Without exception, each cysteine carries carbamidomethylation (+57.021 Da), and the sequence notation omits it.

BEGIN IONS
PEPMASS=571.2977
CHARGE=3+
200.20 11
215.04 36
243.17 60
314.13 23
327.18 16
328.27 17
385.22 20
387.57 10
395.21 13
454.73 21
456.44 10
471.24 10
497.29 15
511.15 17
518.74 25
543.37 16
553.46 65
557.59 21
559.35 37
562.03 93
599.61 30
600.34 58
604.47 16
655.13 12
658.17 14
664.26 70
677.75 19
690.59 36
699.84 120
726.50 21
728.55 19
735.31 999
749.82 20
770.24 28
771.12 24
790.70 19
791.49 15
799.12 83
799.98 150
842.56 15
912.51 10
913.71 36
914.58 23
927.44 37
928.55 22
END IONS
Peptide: IEAAQYFDGK[Label:13C(6)15N(2)]GEIPR[Label:13C(6)15N(4)]
Confidence: 0.99
Could also be: -
Bonds covered: 6 of 14
From protein: Uncharacterized protein (NWMN_2048, A0A0H3KI18)
Protein's organism: Staphylococcus aureus
Order not fixed by the main ion series: F7-R15
Peaks accounted for: 215.04 = a2, 243.17 = b2, 314.13 = b3, 385.22 = b4, 518.74 = y9(2+), 600.34 = y10(2+), 664.26 = y11(2+), 699.84 = y12(2+), 726.50 = y13-H2O(2+), 735.31 = y13(2+), 799.98 = y14(2+)

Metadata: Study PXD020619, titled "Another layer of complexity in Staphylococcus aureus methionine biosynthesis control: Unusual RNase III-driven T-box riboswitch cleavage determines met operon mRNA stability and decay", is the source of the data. The sample derives from Staphylococcus aureus subsp. aureus str. Newman. The sample: strain: Newman; material: cells; medium: chemically defined medium without methionine; treatment: methionine addition after methionine deprivation; dose: 10 mM methionine. The digestion used trypsin. Expect fragment mass errors of up to 0.5 m/z.